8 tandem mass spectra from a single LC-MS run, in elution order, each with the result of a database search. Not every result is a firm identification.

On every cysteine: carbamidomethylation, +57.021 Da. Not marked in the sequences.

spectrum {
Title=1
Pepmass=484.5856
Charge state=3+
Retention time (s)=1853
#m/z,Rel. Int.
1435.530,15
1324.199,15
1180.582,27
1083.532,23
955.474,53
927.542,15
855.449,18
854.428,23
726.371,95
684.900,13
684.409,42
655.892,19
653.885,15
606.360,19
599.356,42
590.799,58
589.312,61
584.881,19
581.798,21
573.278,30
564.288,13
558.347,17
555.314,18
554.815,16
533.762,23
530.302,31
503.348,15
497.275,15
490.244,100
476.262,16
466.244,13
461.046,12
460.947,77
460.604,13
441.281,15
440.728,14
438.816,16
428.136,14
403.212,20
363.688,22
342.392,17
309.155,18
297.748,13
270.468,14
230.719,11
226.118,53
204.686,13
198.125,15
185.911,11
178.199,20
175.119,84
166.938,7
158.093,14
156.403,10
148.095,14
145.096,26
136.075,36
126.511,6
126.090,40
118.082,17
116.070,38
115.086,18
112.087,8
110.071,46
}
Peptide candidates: {"[+28.0313]-ATAPQTQHVSPMR": "strong"}
Modified residues: dimethylation on the N-terminus
Elemental formula: C61H102N20O19S
Intensity explained: 46%
Backbone bonds with an ion: 9 of 12
Identified fragments: 110.07 = Imm-H, 112.09 = Imm-R-NH3, 158.09 = y1-NH3, 175.12 = y1, 198.13 = internal PQ-CO, 226.12 = internal PQ, 363.69 = y6²⁺, 403.21 = y3, 490.24 = y4, 497.28 = b5, 533.76 = y9-NH3²⁺, 581.80 = y10-H2O²⁺, 589.31 = y5, 590.80 = y10²⁺, 726.37 = b7, 854.43 = y7, 955.47 = y8, 1083.53 = y9, 1180.58 = y10

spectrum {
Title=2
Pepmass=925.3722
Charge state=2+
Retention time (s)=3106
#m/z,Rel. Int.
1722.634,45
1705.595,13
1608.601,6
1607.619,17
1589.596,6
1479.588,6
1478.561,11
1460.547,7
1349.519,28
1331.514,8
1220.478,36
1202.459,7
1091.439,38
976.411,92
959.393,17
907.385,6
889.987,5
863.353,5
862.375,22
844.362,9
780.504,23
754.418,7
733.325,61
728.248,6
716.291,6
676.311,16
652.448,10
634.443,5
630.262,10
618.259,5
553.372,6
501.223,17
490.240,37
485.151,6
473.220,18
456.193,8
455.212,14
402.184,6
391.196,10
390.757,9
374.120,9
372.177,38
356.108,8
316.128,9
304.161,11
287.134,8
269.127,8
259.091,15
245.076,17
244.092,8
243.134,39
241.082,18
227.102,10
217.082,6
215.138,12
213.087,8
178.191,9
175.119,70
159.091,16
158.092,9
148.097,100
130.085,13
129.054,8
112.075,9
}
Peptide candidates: unassigned

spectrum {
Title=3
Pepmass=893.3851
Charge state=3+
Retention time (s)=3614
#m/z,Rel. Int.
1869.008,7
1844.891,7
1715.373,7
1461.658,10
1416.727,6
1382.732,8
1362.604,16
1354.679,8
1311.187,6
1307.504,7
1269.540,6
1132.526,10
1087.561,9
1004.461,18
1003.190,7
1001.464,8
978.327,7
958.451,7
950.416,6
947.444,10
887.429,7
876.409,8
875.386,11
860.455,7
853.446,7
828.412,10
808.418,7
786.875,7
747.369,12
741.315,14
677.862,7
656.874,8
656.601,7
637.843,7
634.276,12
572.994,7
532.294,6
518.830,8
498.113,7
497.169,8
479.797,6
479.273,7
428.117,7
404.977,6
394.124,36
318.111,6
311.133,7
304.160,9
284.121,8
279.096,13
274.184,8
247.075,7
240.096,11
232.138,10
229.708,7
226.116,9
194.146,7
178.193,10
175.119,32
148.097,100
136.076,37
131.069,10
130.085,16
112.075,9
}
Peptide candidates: no confident match

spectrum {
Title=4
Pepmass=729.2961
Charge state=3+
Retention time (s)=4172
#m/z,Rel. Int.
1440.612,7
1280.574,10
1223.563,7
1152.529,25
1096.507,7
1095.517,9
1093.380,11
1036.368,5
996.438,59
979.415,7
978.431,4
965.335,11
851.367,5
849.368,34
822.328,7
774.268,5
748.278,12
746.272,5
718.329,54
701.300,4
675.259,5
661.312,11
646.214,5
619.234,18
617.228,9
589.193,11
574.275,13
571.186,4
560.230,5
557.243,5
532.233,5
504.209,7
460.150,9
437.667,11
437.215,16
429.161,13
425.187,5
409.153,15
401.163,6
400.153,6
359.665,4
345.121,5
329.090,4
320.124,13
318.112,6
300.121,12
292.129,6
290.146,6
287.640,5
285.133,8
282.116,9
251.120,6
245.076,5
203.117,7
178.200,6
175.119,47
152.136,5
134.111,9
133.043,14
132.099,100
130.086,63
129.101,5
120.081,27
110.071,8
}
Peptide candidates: {"[+28.0313]-ECPSDECGAGVFMGSHFDR": "strong"}
Modified residues: dimethylation on the N-terminus
Elemental formula: C90H132N26O32S3
Intensity explained: 63%
Backbone bonds with an ion: 15 of 18
Identified fragments: 110.07 = Imm-H, 120.08 = Imm-F, 130.09 = a1, 133.04 = Imm-C(cam), 175.12 = y1, 245.08 = internal DE, 285.13 = internal HF, 287.64 = y4²⁺, 290.15 = y2, 300.12 = internal PSD, 318.11 = b2, 345.12 = internal CPS, 359.67 = y6²⁺, 425.19 = y7²⁺, 429.16 = internal PSDE, 437.22 = y3, 460.15 = internal CPSD, 557.24 = y4-NH3, 574.28 = y4, 589.19 = internal PSDEC, 617.23 = b5, 646.21 = internal PSDECG, 661.31 = y5, 701.30 = y6-NH3, 718.33 = y6, 746.27 = b6, 849.37 = y7, 978.43 = y8-H2O, 979.42 = y8-NH3, 996.44 = y8, 1095.52 = y9, 1152.53 = y10, 1223.56 = y11, 1280.57 = y12, 1440.61 = y13

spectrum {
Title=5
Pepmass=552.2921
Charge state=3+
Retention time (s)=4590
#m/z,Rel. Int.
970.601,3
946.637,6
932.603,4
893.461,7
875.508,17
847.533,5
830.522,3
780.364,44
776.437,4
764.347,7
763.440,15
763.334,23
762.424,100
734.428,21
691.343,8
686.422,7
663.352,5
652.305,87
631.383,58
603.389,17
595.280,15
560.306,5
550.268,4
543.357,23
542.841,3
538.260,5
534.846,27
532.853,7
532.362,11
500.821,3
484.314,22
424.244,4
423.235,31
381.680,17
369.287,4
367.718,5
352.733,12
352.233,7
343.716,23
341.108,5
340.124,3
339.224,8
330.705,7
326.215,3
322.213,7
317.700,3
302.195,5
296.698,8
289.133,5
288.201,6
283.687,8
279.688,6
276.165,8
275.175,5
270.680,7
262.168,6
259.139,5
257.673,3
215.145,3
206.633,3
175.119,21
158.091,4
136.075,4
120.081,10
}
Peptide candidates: {"VIK[+28.0313]DFMIQGGDFTR": "strong"}
Modified residues: dimethylation on K3
Elemental formula: C75H119N19O21S
Intensity explained: 62%
Backbone bonds with an ion: 11 of 13
Identified fragments: 120.08 = Imm-F, 158.09 = y1-NH3, 175.12 = y1, 259.14 = y2-NH3, 276.17 = y2, 369.29 = b3, 381.68 = y7-H2O²⁺, 423.24 = y3, 484.31 = b4, 538.26 = y4, 550.27 = internal K[+28.0313]DFM, 595.28 = y5, 603.39 = a5, 631.38 = b5, 652.31 = y6, 734.43 = a6, 762.42 = b6, 763.33 = y7-NH3, 780.36 = y7, 875.51 = b7

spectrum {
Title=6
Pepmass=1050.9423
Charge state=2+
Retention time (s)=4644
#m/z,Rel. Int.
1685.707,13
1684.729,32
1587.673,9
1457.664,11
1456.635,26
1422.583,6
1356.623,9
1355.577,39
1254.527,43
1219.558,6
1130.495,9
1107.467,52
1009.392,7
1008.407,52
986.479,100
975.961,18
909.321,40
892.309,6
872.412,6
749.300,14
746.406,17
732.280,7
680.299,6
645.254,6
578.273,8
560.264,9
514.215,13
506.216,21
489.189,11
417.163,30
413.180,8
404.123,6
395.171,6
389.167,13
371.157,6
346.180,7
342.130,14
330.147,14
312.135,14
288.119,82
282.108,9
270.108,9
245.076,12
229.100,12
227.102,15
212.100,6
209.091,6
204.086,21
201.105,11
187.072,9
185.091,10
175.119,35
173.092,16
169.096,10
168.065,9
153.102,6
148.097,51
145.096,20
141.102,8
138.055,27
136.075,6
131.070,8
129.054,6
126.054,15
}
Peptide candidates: no peptide assigned

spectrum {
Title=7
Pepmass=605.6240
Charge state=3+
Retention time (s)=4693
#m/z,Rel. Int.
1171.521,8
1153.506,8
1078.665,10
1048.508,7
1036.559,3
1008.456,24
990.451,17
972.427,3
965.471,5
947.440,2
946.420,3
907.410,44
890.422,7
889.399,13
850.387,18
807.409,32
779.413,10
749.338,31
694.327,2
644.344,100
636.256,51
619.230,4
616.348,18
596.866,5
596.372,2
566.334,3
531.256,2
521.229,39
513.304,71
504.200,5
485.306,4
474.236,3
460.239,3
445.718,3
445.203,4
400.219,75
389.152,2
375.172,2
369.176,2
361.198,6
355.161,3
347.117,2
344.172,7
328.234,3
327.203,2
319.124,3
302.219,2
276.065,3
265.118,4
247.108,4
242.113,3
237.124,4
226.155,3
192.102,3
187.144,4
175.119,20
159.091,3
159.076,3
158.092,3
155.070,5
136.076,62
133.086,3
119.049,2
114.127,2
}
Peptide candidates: {"K[+28.0313]GADIMYTGTLDCWR": "strong"}
Modified residues: dimethylation on K1
Elemental formula: C79H123N21O24S2
Intensity explained: 90%
Backbone bonds with an ion: 11 of 14
Identified fragments: 136.08 = Imm-Y, 158.09 = y1-NH3, 159.08 = internal TG, 159.09 = Imm-W, 175.12 = y1, 192.10 = b4-NH3²⁺, 237.12 = internal YT-CO, 247.11 = internal YT-H2O, 265.12 = internal YT, 276.07 = internal DC, 319.12 = internal CW-CO, 344.17 = y2-NH3, 347.12 = internal CW, 361.20 = y2, 375.17 = y5²⁺, 389.15 = internal LDC, 400.22 = b4, 445.20 = y7-H2O²⁺, 474.24 = b9-H2O²⁺, 485.31 = a5, 504.20 = y3-NH3, 513.30 = b5, 521.23 = y3, 616.35 = a6, 619.23 = y4-NH3, 636.26 = y4, 644.34 = b6, 749.34 = y5, 779.41 = a7, 807.41 = b7, 850.39 = y6, 889.40 = y7-H2O, 907.41 = y7, 965.47 = b9, 990.45 = y8-H2O, 1008.46 = y8, 1048.51 = b10-H2O, 1153.51 = y9-H2O, 1171.52 = y9

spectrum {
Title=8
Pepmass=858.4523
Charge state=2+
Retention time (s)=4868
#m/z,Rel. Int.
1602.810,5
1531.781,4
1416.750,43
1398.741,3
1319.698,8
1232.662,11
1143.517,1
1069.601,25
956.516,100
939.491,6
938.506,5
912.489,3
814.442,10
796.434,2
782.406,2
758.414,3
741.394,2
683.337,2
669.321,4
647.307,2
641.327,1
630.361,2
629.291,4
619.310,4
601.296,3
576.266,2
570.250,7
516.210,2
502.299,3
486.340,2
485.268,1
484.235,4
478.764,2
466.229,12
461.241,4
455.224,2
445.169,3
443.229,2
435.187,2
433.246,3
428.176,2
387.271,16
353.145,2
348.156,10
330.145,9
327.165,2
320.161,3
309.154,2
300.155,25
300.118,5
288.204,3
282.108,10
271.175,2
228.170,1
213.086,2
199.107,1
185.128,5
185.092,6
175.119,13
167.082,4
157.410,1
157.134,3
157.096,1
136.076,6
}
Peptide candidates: unidentified

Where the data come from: organism=Mus musculus. Experimental condition: strain: C57BL/6; material: primary cortical neurons (embryonic, 7 days in vitro); medium: neurobasal medium with B27; extract: N-terminal peptide enrichment (TAILS); fraction: fraction 1. Proteolytic enzyme: trypsin. Which instrument and fragmentation? LTQ Orbitrap and HCD.